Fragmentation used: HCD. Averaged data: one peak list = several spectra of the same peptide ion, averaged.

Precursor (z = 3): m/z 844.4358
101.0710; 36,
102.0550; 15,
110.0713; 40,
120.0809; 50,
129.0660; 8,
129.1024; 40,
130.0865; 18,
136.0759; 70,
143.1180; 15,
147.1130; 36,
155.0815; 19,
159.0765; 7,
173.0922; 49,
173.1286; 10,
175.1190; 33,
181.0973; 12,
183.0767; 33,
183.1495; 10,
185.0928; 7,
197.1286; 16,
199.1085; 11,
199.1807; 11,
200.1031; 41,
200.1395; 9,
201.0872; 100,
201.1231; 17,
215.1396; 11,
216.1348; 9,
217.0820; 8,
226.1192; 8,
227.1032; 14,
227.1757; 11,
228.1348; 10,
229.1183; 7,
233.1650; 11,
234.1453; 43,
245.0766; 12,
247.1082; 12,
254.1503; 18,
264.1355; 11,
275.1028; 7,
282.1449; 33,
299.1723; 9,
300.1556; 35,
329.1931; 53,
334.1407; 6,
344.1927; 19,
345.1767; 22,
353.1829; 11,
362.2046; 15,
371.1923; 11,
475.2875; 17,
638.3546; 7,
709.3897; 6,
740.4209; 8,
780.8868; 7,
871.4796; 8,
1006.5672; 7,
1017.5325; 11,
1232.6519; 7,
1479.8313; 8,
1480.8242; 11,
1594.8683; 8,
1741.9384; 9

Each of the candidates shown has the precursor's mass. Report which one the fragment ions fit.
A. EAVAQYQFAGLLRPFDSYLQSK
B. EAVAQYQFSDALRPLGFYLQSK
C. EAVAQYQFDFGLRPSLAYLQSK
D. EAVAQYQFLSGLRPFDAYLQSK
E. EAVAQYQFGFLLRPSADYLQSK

EAVAQYQFDFGLRPSLAYLQSK, labeled C. Matches (b and y ions) = 11 for A, 11 for B, 15 for C, 13 for D and 11 for E.

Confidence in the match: 99%
Labelled peaks: 147.1130 -> y1, 234.1453 -> y2, 362.2046 -> y3, 475.2875 -> y4, 638.3546 -> y5, 709.3897 -> y6, 1006.5672 -> y9, 1479.8313 -> y13, 740.4209 -> y13^2+, 1594.8683 -> y14, 1741.9384 -> y15, 871.4796 -> y15^2+, 201.0872 -> b2, 300.1556 -> b3, 371.1923 -> b4, 129.1024 -> y1-H2O, 130.0865 -> y1-NH3, 216.1348 -> y2-H2O, 344.1927 -> y3-H2O, 345.1767 -> y3-NH3, 183.0767 -> b2-H2O, 282.1449 -> b3-H2O, 353.1829 -> b4-H2O, 102.0550 -> a1, 173.0922 -> a2, 173.1286 -> int(SL-CO), 185.0928 -> int(PS), 200.1031 -> int(AQ), 201.1231 -> int(SL), 299.1723 -> int(VAQ), 101.0710 -> imm Q, 120.0809 -> imm F, 136.0759 -> imm Y, 1480.8242 -> y13 M+1